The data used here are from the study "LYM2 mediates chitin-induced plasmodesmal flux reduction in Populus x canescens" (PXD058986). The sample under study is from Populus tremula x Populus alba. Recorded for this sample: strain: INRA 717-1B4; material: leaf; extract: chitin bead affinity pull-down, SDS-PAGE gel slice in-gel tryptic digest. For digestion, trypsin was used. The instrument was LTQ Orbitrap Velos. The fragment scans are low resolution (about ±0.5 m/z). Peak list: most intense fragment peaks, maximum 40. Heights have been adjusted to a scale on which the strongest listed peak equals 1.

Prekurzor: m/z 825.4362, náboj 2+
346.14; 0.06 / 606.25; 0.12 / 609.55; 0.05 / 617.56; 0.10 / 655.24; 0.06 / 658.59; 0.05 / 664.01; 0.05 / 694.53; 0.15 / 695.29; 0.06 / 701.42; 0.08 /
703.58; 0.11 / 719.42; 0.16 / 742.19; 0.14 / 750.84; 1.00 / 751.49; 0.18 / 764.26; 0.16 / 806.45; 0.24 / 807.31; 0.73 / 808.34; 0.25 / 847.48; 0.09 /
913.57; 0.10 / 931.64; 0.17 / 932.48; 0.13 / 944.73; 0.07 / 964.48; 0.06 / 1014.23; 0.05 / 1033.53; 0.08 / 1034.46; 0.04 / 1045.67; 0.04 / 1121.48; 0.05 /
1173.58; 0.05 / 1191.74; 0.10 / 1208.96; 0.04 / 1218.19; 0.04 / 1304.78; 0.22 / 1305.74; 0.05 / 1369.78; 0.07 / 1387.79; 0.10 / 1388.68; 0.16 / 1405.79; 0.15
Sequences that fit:
#1 ELDTFLQE(cam)SALTLI (good, 90%)
Modifications: carbamidomethylation on E8
Monoisotopic mass: 1648.8560 Da
Precursor error: +1.1 ppm
Backbone bonds with an ion: 7 of 13
Neutral mass: 1648.858 Da
Order not fixed by the main ion series: E1-T4, S9-L11
Peak annotations: 606.25 is b5 | 617.56 is y6 | 701.42 is b6-18 | 719.42 is b6 | 847.48 is b7 | 913.57 is y8-18 | 931.64 is y8 | 1033.53 is b8 | 1034.46 is b8 iso1 | 1173.58 is b10-18 | 1191.74 is y10 | 1304.78 is b11 | 1305.74 is b11 iso1 | 1387.79 is b12-18 | 1388.68 is b12-17 | 1405.79 is b12